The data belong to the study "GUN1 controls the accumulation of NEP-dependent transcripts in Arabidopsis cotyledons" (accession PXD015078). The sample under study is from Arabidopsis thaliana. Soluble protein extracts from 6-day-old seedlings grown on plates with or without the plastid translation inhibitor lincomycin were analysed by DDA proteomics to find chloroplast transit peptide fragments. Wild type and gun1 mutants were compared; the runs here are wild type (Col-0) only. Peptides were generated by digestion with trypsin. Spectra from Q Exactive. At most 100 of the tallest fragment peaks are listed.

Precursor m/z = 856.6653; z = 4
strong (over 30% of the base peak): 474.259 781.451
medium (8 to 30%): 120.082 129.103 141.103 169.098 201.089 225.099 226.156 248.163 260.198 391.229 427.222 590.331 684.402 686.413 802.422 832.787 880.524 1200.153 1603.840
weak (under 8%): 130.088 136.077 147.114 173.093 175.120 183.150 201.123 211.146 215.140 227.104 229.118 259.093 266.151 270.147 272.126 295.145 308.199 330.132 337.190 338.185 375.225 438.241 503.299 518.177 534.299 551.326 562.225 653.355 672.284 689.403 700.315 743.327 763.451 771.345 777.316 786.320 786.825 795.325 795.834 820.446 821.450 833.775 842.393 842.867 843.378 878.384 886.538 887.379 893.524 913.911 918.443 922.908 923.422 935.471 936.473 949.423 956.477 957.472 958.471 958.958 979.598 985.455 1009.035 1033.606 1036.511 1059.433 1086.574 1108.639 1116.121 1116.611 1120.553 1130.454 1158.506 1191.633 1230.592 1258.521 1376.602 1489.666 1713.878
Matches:
1. AEDDSPEKEEQTETLAAAAEAEEVVPPIPETK 90%
PTMs: none
Elemental formula: C145H231N35O60
Calculated monoisotopic mass: 3422.6100 Da
Mass error: +6.4 ppm
Matched intensity: 45%
Backbone bonds with an ion: 15 of 31
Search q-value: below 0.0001
Labelled peaks:
781.451,y7
474.259,y4
391.229,y7^2+
201.089,b2
880.524,y8
129.103,y1-H2O
684.402,y6
248.163,y2
147.114,y1
786.825,b14-NH3^2+
308.199,internal PPI
843.378,b15-NH3^2+
887.379,b16^2+
786.320,b14-H2O^2+
979.598,y9
922.908,b17^2+
878.384,b16-H2O^2+
173.093,a2
330.132,internal EAE
534.299,internal PPIPE
842.867,b15-H2O^2+
518.177,b5
272.126,internal AAE
1258.521,b11
949.423,b18-H2O^2+
763.451,y7-H2O
795.834,b14^2+ isotope
985.455,b19-NH3^2+
1108.639,y10
913.911,b17-H2O^2+
795.325,b14^2+
130.088,y1-NH3
1130.454,b10
229.118,y4-NH3^2+
1158.506,b22^2+